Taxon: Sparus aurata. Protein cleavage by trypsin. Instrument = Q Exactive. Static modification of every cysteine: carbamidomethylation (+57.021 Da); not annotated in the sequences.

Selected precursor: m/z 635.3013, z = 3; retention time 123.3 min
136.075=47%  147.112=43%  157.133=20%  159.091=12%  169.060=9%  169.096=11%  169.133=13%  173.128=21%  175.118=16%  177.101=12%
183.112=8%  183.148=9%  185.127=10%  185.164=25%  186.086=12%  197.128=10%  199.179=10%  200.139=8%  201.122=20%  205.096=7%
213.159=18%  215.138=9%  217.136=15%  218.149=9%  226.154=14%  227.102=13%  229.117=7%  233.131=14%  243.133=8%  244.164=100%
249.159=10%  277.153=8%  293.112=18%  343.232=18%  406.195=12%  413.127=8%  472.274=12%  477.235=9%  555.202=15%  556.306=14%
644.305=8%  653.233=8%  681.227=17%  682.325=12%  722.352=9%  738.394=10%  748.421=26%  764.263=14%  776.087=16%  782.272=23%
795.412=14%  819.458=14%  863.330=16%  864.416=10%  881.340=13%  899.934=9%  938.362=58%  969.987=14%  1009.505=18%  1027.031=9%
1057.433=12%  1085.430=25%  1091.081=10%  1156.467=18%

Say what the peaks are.
y1 = 147.11, y2 = 244.16, y3 = 343.23, y4 = 472.27, y6 = 748.42, y7 = 819.46, b2 = 169.06, b4 = 413.13, b6 = 681.23, b7 = 782.27, b8 = 881.34, b9 = 938.36, b10 = 1085.43, b11 = 1156.47, y2-H2O = 226.15, b7-H2O = 764.26, b8-H2O = 863.33, a6 = 653.23, a10 = 1057.43, int AI-CO = 157.13, int VP-CO = 169.13, int TV-CO = 173.13, int GF-CO = 177.10, int TV-H2O = 183.11, int AI = 185.13, int VP = 197.13, int TV = 201.12, int GF = 205.10, int EV = 229.12, int IY-CO = 249.16, int IY = 277.15, int YE = 293.11, int IYE = 406.20, int AIYE = 477.24, Y immonium = 136.08

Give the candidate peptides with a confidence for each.
* [Gln->pyro-Glu]-QGEDMHTVGFAIYEVPK, 99%

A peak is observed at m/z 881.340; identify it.
m/z 881.340 is b8: the first 8 residues (QGEDMHTV), charge 1+.